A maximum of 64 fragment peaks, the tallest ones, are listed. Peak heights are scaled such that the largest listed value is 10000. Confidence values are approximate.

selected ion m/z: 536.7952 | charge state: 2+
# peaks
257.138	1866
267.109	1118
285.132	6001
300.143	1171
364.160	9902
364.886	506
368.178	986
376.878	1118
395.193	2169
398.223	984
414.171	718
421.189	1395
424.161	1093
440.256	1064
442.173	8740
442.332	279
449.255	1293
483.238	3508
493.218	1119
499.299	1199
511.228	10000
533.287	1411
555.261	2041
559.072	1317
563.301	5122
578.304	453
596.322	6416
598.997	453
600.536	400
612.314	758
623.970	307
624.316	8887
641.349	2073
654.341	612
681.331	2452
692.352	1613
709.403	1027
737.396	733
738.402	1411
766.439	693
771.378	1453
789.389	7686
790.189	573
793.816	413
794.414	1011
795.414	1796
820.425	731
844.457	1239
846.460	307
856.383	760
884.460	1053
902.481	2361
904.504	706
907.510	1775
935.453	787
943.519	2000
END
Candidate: GLLPEHFLF (very strong, 99%)
Formula: C54H77N11O12
Precursor mass error: +0.5 ppm
Backbone bonds with an ion: 6 of 8
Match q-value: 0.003
Source protein: Signal transducer and activator of transcription 6 (STAT6, P42226)
Location: 468-476
Taxon: Homo sapiens
Observed mass: 1071.576 Da
Order taken from the database: G1-L2, H6-F7
Peak labels:
563.301,y4
692.352,y5
789.389,y6
395.193,y6^2+
902.481,y7
794.414,b7
907.510,b8
771.378,y6-18
884.460,y7-18
398.223,internal-HFL
624.316,internal-PEHFL

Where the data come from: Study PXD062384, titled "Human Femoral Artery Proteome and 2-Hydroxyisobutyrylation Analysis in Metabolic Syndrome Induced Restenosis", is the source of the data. The analysed material came from Homo sapiens. Digest: trypsin. MS instrument: timsTOF Pro. Peaks come from MaxQuant's processed lists, in which most multiply charged fragments are given as 1+.